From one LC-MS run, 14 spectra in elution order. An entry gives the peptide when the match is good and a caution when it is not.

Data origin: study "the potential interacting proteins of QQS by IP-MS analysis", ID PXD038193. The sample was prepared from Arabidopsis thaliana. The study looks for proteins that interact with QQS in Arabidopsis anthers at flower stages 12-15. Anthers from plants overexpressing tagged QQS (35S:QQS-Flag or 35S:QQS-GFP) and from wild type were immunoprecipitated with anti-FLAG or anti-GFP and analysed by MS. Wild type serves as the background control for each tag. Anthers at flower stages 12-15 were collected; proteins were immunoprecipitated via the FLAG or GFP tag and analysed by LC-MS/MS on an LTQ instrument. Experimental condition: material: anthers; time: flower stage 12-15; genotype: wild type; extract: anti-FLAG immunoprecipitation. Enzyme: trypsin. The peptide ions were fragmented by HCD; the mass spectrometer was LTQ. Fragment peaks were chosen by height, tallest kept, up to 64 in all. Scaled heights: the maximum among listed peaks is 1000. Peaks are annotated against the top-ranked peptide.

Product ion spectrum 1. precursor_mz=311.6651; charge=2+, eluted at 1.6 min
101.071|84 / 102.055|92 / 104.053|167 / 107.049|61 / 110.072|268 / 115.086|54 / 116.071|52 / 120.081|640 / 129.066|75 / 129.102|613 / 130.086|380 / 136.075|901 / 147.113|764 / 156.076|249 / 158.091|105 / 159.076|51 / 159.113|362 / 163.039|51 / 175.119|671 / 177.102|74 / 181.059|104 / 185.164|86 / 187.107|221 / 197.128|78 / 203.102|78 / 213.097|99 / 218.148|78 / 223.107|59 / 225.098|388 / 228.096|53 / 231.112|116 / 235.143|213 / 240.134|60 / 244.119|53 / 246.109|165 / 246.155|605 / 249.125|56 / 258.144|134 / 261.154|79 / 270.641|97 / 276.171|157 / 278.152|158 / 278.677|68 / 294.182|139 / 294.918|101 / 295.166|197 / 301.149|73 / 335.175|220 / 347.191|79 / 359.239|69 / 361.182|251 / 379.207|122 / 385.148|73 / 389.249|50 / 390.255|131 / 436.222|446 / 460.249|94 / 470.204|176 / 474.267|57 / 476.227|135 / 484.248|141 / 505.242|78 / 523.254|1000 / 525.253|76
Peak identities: nothing assigned
Proposed peptide: no confident match

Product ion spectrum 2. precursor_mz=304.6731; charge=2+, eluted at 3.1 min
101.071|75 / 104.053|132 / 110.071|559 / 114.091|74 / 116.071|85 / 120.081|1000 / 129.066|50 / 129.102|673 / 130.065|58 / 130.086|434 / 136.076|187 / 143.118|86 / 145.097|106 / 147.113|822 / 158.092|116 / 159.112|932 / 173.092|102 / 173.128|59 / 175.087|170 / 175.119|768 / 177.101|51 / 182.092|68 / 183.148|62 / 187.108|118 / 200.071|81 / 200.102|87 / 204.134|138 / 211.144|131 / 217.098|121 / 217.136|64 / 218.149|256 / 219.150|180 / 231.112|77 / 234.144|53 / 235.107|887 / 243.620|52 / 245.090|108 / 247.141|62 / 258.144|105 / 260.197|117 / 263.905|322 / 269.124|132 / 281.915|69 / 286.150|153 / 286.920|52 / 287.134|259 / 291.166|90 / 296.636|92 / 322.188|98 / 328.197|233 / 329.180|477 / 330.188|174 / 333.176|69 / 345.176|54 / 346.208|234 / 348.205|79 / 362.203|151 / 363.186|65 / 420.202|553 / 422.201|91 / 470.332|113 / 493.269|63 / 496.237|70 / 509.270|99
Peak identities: nothing assigned
Proposed peptide: none found

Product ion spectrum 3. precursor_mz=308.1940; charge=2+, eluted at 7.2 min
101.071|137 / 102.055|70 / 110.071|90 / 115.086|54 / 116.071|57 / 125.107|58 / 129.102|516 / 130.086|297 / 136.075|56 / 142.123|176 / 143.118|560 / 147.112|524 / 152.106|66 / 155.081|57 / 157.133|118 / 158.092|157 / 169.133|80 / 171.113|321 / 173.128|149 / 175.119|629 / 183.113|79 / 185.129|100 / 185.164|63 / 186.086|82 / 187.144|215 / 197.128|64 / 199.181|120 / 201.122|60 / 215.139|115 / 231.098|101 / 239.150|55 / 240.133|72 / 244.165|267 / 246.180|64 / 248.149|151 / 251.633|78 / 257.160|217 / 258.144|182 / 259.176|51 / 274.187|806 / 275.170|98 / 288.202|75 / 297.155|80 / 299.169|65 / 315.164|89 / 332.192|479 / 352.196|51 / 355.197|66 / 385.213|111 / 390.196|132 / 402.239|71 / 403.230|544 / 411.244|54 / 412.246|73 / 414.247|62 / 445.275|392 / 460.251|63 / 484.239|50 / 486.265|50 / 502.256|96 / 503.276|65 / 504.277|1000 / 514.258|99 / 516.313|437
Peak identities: nothing assigned
Proposed peptide: unassigned

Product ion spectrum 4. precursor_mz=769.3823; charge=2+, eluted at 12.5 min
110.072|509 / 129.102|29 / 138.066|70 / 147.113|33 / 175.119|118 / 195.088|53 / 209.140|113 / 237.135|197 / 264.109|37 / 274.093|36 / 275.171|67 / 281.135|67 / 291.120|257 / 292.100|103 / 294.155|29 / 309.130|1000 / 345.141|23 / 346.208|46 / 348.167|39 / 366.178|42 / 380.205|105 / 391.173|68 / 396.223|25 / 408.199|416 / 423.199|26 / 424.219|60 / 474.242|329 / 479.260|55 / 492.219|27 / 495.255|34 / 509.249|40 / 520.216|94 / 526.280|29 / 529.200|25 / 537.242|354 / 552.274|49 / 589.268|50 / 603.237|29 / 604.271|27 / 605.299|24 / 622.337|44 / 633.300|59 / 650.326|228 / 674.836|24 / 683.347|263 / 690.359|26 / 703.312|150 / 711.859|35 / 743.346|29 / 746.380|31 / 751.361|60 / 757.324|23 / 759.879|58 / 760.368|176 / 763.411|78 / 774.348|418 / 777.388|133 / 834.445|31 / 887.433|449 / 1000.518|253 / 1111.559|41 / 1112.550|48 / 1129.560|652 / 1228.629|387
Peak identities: nothing assigned
Proposed peptide: no confident match

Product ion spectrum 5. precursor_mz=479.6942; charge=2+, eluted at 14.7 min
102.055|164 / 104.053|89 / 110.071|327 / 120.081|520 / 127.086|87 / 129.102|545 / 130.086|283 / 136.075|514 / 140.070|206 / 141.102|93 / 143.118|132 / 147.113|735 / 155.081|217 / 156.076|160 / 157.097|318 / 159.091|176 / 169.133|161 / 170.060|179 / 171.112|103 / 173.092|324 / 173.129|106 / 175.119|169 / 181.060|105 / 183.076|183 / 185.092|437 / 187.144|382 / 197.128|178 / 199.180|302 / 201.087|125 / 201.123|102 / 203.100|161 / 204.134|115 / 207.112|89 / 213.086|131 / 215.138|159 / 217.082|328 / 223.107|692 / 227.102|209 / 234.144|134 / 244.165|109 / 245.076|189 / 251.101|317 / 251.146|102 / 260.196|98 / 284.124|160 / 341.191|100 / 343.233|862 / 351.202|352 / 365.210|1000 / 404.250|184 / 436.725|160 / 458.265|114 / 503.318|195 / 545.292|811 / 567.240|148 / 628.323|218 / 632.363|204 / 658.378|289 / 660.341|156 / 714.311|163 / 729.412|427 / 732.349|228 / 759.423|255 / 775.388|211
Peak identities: 147.113 (y1), 129.102 (y1-H2O), 120.081 (immonium F), 217.082 (a2), 130.086 (y1-NH3), 245.076 (b2), 102.055 (immonium E), 714.311 (y6), 284.124 (y5^2+), 567.240 (y5), 234.144 (y2), 104.053 (immonium M)
Proposed peptide: DEFSMDSK, low, 50%

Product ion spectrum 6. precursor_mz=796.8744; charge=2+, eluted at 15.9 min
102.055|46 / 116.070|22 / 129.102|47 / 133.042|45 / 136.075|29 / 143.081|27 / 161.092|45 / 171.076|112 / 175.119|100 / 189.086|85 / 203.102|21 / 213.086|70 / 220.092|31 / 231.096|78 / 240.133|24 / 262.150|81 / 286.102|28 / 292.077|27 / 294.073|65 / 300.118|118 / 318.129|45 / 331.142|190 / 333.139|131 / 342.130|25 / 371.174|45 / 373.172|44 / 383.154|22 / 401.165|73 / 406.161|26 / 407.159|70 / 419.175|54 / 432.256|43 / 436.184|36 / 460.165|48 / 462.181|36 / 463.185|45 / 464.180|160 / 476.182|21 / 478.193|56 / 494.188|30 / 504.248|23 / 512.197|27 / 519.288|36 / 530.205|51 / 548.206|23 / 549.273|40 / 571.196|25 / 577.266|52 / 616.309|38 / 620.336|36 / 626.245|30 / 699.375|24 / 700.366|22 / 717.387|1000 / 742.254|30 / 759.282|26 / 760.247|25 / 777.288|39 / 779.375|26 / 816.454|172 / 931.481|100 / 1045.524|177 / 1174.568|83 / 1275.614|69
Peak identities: nothing assigned
Proposed peptide: unidentified

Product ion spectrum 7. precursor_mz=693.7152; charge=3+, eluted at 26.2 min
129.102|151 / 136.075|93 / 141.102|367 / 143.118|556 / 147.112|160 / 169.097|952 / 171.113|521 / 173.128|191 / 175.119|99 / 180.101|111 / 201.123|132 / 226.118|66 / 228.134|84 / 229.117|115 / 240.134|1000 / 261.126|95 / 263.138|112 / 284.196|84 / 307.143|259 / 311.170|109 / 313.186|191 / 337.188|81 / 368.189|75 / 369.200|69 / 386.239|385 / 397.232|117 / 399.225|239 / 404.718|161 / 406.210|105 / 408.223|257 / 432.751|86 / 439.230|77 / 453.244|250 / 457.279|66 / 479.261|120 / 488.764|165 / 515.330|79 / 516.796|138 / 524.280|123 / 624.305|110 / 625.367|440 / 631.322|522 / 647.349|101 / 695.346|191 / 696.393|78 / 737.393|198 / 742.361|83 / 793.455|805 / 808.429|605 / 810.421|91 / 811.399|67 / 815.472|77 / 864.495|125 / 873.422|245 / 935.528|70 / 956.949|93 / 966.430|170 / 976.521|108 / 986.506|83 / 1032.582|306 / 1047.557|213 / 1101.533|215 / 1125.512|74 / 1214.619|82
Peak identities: nothing assigned
Proposed peptide: no confident match
Some peaks fit a peptide that may have been co-isolated: AVIDINQPQVC[Carbamidomethyl]K [z=2] - 147.112 (y1), 171.113 (b2), 284.196 (b3), 307.143 (y2), 399.225 (b4), 406.210 (y3), 631.322 (y5), 873.422 (y7), 986.506 (y8), 1101.533 (y9), 1214.619 (y10)

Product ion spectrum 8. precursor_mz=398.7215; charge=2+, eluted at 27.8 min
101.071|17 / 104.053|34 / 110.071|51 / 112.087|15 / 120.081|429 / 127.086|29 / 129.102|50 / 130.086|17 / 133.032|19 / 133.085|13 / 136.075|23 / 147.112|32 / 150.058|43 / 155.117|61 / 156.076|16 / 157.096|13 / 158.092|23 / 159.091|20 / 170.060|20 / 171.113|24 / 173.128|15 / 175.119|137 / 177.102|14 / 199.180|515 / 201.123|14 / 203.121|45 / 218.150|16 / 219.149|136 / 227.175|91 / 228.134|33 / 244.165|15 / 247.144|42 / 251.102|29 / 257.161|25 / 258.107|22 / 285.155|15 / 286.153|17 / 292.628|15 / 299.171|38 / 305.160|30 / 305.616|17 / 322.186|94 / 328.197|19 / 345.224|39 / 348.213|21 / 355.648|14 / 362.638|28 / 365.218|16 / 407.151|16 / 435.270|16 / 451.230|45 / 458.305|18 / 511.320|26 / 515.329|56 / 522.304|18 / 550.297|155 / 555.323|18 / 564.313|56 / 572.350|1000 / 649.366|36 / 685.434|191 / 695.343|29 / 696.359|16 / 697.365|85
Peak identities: nothing assigned
Proposed peptide: none found

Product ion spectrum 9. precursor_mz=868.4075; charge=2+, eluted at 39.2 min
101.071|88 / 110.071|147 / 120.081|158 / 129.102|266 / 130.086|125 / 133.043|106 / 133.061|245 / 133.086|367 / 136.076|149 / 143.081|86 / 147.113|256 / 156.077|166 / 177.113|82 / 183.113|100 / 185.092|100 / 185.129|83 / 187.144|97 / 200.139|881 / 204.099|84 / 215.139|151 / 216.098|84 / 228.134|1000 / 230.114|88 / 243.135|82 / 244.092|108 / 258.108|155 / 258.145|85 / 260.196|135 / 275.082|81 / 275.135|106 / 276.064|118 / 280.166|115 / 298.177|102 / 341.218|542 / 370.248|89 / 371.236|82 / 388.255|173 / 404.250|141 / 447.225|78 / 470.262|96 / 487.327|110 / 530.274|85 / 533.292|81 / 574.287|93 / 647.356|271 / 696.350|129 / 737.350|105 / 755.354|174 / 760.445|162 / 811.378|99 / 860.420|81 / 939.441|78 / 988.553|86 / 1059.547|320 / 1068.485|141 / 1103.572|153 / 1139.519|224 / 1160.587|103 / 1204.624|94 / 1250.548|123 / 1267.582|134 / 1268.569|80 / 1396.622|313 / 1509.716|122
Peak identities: nothing assigned
Proposed peptide: none found

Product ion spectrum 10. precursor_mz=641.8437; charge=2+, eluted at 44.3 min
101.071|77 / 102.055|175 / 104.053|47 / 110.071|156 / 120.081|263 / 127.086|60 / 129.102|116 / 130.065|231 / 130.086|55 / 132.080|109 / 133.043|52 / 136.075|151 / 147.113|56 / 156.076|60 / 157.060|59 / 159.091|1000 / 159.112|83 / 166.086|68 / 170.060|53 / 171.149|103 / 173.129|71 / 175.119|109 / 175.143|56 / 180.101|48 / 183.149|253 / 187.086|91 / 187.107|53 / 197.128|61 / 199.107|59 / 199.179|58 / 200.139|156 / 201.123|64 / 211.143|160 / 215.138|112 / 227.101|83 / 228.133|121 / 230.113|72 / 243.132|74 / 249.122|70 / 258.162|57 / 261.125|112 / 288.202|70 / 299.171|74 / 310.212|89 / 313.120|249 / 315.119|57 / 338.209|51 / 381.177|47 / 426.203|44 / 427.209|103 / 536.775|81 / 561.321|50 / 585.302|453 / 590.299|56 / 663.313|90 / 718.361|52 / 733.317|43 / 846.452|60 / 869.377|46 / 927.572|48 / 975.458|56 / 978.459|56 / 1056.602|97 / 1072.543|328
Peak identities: 585.302 (y10^2+), 1072.543 (y9), 183.149 (a2), 102.055 (immonium E), 211.143 (b2), 175.119 (y1), 536.775 (y9^2+), 846.452 (y7), 133.043 (immonium C(cam)), 561.321 (y4)
Proposed peptide: LPPEAVDLLC[Carbamidomethyl]R, moderate, 75%

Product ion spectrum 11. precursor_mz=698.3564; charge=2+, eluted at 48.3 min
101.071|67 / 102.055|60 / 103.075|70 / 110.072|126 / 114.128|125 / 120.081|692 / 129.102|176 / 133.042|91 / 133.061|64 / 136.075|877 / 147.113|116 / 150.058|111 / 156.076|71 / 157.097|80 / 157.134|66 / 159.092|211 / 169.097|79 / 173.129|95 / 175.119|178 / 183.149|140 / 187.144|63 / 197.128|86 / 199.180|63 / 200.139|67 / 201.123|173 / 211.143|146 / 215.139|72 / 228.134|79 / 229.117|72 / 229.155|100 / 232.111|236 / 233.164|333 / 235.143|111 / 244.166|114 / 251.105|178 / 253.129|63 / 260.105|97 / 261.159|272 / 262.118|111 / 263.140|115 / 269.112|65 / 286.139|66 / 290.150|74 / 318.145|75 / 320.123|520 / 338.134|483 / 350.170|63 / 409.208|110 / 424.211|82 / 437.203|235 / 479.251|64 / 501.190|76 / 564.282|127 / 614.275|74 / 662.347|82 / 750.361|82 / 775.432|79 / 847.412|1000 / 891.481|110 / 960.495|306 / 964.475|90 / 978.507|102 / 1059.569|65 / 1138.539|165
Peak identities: nothing assigned
Proposed peptide: none found

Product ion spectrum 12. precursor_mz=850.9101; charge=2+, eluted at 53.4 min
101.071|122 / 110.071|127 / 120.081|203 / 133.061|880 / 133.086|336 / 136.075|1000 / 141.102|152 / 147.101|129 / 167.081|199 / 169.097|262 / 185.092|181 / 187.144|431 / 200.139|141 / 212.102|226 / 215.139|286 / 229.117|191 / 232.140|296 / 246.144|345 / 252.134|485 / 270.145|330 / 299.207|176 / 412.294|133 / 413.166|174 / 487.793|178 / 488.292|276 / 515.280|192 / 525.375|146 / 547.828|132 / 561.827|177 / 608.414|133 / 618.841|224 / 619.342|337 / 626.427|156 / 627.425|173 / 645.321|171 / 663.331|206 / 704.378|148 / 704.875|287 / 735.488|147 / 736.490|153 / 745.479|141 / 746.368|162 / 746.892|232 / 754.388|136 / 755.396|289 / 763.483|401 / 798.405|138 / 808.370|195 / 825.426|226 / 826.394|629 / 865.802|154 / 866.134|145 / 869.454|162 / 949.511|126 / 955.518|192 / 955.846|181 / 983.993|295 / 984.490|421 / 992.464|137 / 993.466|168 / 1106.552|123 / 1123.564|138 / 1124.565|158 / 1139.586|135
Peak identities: nothing assigned
Proposed peptide: not identified

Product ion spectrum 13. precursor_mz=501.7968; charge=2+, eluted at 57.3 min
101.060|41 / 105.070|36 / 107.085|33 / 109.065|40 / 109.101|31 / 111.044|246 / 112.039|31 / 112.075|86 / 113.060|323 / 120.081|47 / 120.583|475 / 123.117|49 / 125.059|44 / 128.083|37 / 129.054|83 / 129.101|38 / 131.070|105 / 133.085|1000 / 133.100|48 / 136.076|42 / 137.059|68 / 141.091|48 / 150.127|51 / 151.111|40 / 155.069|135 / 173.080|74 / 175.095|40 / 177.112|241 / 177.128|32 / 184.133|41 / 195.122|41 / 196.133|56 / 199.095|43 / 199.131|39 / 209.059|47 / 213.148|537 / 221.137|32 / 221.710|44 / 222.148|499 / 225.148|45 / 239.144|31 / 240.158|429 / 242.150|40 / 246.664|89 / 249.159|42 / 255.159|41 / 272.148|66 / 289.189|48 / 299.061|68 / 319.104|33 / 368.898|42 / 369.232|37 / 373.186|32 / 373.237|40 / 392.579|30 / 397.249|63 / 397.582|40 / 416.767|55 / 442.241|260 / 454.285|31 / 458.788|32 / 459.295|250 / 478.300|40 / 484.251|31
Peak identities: nothing assigned
Proposed peptide: no peptide assigned

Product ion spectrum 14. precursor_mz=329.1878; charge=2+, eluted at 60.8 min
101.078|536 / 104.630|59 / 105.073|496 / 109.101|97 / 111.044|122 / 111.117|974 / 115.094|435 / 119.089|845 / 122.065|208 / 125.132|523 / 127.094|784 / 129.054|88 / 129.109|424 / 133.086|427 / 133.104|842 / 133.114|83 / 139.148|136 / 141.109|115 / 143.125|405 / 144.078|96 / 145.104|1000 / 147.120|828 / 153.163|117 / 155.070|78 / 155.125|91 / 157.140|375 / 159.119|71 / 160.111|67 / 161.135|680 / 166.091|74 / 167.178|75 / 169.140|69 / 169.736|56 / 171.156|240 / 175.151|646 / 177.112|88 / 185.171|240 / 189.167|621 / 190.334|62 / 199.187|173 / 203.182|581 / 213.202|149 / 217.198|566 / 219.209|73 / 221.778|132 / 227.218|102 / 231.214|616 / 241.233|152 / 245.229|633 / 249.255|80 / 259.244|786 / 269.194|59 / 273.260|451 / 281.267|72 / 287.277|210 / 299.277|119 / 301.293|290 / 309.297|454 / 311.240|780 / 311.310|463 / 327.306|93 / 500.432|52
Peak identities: nothing assigned
Proposed peptide: unassigned